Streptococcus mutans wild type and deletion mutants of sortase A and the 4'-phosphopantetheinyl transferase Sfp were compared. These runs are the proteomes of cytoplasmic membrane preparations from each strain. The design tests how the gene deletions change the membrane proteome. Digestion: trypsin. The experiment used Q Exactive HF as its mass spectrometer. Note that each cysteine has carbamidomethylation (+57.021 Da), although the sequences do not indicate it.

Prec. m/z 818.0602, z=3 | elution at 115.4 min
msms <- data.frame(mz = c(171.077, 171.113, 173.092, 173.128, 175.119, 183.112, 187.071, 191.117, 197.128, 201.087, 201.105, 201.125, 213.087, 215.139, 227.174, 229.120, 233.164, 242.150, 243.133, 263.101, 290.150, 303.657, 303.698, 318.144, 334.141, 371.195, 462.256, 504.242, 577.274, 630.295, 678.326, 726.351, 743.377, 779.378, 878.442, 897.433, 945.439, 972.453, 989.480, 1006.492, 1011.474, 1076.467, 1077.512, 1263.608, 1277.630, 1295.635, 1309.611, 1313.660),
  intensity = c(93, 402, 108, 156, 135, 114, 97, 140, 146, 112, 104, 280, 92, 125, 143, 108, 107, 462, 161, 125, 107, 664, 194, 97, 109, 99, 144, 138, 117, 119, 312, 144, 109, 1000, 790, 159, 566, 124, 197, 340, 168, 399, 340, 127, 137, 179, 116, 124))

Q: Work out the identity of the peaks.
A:
- 462.256: y4
- 577.274: y5 +D
- 678.326: y6 +T
- 779.378: y7 +T
- 878.442: y8 +V
- 1006.492: y9 +Q
- 1263.608: y12 +DAA
- 630.295: b5
- 743.377: b6 +L
- 945.439: b8 +SD
- 1076.467: b9 +M
- 989.480: y9-NH3
- 726.351: b6-NH3
- 173.128: int. LS-CO
- 183.112: int. LS-H2O
- 187.071: int. DA
- 201.125: int. LS
- 215.139: int. IE-CO
- 229.120: int. ID
- 242.150: int. QL
- 243.133: int. IE
- 371.195: int. IEQ

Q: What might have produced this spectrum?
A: QMIEQLSDMIDAAQVTTDDTVK
Conf.: 0.99
Other contenders: nothing close